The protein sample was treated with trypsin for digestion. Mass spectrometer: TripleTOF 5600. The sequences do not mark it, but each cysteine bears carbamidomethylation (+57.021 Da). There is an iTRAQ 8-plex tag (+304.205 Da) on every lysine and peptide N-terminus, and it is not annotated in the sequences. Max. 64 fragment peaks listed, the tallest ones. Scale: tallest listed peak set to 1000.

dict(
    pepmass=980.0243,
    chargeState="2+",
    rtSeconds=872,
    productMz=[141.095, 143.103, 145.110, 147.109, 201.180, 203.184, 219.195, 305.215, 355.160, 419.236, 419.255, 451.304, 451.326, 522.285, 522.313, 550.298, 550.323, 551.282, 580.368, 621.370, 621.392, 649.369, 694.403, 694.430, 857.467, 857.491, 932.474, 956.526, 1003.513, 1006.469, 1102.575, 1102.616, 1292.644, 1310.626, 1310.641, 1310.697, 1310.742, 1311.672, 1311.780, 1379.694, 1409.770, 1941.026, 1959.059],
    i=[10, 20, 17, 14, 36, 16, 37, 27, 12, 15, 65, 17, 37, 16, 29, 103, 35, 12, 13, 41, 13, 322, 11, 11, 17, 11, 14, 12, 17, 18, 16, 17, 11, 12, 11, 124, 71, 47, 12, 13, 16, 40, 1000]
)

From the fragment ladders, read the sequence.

Converting the precursor at m/z 980.0243 (2+) to neutral mass gives 1958.034 Da.

Here is the y series, read from the C-terminus and starting from water plus a proton (19.018):
y1 451.326: +432.308 = K(+304.21)
y2 580.368: +129.042 = E
y3 694.403: +114.035 = N
y4 857.467: +163.064 = Y
y5 956.526: +99.059 = V
y 1310.697: +354.171 = a gap (residues unknown)
y 1409.770: +99.073 = V
Last y ion to whole peptide (MH+): 549.27 = possibly M + N, after taking off the terminal +304.21 (order not shown)

From a start of one proton (1.007), the b ions read from the N-terminal end:
b1 419.255: +418.248 = N with the terminal +304.21
b2 550.298: +131.043 = M
b3 649.369: +99.071 = V
b 932.474: +283.105 = a gap (residues unknown)
b 1003.513: +71.039 = A
b 1102.575: +99.062 = V
b 1379.694: +277.119 = possibly N + Y (order not shown)
How far from the last b ion to MH+ minus water? 561.34 = possibly E + K(+304.21) (order not shown)

Sequence with mass gaps: NMV(283.105 Da)AVYNEK.

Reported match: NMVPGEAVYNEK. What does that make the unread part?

- PGE: calculated 283.117, observed 283.105
The peptide's calculated mass is 1958.039 Da.

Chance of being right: 99%
Fragment ions: 1959.059 [prec], 649.369 [b3], 1310.697 [y9], 550.298 [b2], 419.255 [b1], 621.370 [a3], 451.326 [y1], 305.215 [whole tag], 857.467 [y4], 1003.513 [b7], 1102.575 [b8], 1409.770 [y10], 932.474 [b6], 580.368 [y2], 1379.694 [b10], 355.160 [int(PGEA)], 956.526 [y5], 694.403 [y3]